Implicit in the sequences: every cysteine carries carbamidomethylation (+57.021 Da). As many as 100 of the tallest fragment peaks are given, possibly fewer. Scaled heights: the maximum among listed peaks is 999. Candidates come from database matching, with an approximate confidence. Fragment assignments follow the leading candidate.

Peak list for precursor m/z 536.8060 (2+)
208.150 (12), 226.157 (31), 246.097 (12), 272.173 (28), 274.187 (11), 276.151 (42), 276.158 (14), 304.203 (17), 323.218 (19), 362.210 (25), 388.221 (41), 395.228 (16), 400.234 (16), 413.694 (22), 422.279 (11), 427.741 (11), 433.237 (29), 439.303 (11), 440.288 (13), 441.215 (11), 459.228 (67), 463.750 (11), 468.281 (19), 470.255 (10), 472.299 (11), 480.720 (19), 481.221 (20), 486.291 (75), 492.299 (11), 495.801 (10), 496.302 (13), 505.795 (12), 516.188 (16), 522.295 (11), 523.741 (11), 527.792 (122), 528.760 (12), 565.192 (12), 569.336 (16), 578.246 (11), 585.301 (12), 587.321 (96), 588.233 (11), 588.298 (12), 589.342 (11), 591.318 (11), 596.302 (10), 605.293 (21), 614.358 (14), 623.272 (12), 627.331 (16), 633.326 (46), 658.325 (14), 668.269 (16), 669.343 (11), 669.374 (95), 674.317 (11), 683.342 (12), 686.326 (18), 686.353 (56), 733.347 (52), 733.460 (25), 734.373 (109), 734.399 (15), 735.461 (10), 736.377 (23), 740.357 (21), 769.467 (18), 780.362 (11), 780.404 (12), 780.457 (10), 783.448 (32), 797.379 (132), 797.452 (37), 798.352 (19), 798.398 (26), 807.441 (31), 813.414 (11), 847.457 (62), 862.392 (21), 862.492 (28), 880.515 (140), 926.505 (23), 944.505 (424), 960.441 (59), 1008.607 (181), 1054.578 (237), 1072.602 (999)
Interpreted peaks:
- y2 +EK, 276.158
- y4 +PL, 486.291
- y5 +M(ox), 633.326
- y6 +T, 734.373
- y7 +I, 847.457
- y8 +P, 944.505
- b2 +KP, 226.157
- b4 +IT, 440.288
- b5 +M(ox), 587.321
- b7 +PL, 797.452
- b8 +E, 926.505
- b8++, 463.750
- y4-H2O, 468.281
- y8-CH4SO, 880.515
- b4-H2O, 422.279
- b7-CH4SO, 733.460
- a7, 769.467
- precursor-H2O++, 527.792
- precursor, 1072.602
- PITM(ox) internal, 459.228
Ranking:
- KPITM(ox)PLEK, probability 99%
Molecular formula: C48H85N11O14S
Theoretical neutral mass: 1071.5998 Da
Precursor error: -2.2 ppm
Share of listed intensity explained: 56%
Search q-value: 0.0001
Source protein: Redoxin domain protein (Amuc_0378, B2UNA5)
Residues: 52-60
Protein's organism: Akkermansia muciniphila
Observed mass: 1071.597 Da
Residues whose order the peaks leave open: P6-L7

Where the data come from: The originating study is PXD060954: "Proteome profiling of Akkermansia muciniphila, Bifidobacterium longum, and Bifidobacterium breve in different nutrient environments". The sample derives from Akkermansia muciniphila ATCC BAA-835. For digestion, trypsin was used. Spectra from timsTOF Pro.